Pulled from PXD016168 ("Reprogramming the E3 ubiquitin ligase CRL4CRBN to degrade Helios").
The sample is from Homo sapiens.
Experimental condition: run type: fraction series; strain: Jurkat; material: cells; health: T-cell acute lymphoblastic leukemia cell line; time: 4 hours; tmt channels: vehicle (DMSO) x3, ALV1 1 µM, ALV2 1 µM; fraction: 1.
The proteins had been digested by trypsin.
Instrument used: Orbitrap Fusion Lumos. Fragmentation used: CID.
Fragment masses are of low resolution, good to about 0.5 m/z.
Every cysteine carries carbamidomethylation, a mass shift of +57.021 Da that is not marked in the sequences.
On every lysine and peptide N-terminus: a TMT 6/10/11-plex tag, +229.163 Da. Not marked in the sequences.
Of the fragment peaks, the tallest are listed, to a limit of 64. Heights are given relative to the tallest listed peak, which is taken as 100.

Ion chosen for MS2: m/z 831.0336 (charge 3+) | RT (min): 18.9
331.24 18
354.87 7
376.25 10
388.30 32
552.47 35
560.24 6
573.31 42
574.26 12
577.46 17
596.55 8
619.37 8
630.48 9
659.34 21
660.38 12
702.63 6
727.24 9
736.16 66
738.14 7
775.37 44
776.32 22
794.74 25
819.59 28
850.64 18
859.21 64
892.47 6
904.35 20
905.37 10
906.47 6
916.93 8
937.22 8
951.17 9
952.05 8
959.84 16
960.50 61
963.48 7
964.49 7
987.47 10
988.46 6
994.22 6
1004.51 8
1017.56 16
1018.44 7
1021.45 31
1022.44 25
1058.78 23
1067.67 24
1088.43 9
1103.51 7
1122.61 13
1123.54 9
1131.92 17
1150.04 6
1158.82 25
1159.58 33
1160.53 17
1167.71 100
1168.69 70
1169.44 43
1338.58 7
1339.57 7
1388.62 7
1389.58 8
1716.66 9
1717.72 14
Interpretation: ENSVCSDTSESSAAEFDDRR [very high]
Mods: only the fixed ones; Formula: C95[13C]4H156N29[15N]O43S; Calculated mass: 2490.0768 Da; Backbone bonds with an ion: 8 of 19; Organism: Homo sapiens; Neutral mass: 2490.079 Da; Residues the ladder does not order: E1-S3, C5-D7, S9-E10, S11-E15, F16-D18
Peak assignments: 736.16 = y13 2+, 1021.45 = b7, 1022.44 = b7 isotope, 1158.82 = b19 2+, 659.34 = b4, 331.24 = y2, 577.46 = y10 2+, 1122.61 = b8, 1123.54 = b8 isotope, 1004.51 = b7-NH3, 916.93 = y16 2+, 354.87 = y5 2+, 1339.57 = b10 isotope, 1338.58 = b10, 1150.04 = b19-H2O 2+, 892.47 = b15 2+, 560.24 = b3